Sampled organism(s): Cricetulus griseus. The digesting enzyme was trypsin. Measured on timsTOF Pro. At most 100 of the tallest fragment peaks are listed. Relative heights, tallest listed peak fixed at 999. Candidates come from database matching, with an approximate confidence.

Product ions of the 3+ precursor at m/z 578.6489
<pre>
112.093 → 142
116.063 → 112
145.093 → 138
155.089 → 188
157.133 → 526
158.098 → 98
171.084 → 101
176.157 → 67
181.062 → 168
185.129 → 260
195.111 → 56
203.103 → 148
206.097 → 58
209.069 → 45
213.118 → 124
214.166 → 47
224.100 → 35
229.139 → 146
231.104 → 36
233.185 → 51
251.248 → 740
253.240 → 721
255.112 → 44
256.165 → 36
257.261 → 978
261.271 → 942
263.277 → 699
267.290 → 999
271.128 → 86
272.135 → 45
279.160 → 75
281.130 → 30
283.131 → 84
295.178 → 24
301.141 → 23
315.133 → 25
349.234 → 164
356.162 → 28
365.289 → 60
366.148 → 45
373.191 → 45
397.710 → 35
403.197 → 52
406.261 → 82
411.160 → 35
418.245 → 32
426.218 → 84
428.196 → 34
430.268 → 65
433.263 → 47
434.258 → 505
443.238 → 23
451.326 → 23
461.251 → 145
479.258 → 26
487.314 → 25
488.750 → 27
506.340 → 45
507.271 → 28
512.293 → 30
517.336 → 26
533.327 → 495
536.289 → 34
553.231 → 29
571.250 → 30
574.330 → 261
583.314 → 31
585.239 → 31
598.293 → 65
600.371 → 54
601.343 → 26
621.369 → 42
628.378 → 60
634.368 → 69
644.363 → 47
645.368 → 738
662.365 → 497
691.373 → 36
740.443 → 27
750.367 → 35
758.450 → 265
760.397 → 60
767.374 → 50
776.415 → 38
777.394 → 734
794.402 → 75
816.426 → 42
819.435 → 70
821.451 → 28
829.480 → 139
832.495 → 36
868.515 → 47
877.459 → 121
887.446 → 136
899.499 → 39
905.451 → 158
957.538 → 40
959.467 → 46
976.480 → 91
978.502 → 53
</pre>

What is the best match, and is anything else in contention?
[+304.2071]-EVEDQALALATNR
P(correct): 0.99

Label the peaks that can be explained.
y4 (461.251), y5 (574.330), y6 (645.368), y7 (758.450), y8 (829.480), y9 (957.538), b1 (434.258), b2 (533.327), b3 (662.365), b4 (777.394), b5 (905.451), b6 (976.480), y2-NH3 (272.135), y4-H2O (443.238), y5-NH3²⁺ (279.160), y7-H2O (740.443), b3-H2O (644.363), b5-H2O (887.446), b6-NH3 (959.467), a1 (406.261), a3 (634.368), a5 (877.459), int(ALA) (256.165)